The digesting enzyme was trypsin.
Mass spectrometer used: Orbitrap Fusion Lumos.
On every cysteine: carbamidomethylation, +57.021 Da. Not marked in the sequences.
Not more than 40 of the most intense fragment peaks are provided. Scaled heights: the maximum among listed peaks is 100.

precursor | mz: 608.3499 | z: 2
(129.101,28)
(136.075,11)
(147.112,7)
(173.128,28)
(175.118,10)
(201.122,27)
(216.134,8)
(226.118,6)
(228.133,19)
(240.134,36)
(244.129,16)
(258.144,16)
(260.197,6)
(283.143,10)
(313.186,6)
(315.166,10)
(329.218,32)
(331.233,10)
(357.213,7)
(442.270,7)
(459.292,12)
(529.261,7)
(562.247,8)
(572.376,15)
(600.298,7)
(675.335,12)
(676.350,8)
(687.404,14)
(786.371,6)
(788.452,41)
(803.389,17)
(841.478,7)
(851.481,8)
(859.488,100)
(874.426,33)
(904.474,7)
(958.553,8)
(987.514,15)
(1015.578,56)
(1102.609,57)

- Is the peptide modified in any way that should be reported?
  Nope.

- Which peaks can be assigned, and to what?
  - 129.101: y1-H2O
- 147.112: y1
- 173.128: a2
- 201.122: b2
- 226.118: internal-SGV-H2O
- 240.134: b3-H2O
- 244.129: internal-SGV
- 258.144: b3
- 260.197: y2
- 313.186: internal-IQA
- 315.166: internal-SGVA
- 329.218: a4
- 331.233: y3
- 357.213: b4
- 442.270: y4-NH3
- 459.292: y4
- 572.376: y5
- 687.404: y6
- 788.452: y7
- 841.478: y8-H2O
- 859.488: y8
- 958.553: y9
- 1015.578: y10
- 1102.609: y11

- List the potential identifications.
  ISGVATDIQALK
Estimated probability: 99%
Apparently also in the isolation window: AGVLAQLEEER (2+, m/z 607.82): y1 175.118, b3 228.133, y4 562.247, y6 803.389, y7 874.426, y8 987.514